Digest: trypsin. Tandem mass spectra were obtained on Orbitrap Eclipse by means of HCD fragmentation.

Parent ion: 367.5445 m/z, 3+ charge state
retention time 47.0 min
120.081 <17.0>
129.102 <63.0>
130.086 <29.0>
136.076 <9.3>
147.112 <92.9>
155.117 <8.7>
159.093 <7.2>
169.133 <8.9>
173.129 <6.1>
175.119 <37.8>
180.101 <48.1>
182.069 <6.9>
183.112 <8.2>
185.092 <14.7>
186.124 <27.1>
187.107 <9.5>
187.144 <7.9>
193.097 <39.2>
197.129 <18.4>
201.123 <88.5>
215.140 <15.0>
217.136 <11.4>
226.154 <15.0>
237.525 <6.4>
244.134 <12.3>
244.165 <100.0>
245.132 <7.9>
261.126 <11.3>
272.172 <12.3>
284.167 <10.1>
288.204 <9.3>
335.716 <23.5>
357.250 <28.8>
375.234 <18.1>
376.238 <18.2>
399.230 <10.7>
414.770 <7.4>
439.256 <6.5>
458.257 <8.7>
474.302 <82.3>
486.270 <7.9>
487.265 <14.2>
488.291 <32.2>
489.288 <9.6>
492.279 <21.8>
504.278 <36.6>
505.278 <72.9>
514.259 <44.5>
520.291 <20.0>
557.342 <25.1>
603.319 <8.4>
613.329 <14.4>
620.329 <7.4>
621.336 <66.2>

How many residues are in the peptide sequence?
It has 11 residues.

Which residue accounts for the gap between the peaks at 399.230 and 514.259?
The two peaks differ by 115.029; this matches aspartate (D), residue mass 115.027.

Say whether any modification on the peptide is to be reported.
Nope.

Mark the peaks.
129.102,y1-H2O+
130.086,y1-NH3+
147.112,y1+
186.124,b2+
226.154,y2-H2O+
244.165,y2+
357.250,y3+
399.230,b5+
458.257,y9++
486.270,a6+
488.291,y4+
514.259,b6+
613.329,b7+

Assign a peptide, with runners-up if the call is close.
#1 GKGGVDVMLPK (confidence 0.90)

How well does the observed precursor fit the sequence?
Error in ppm: +5.2 (calculated m/z 367.5426).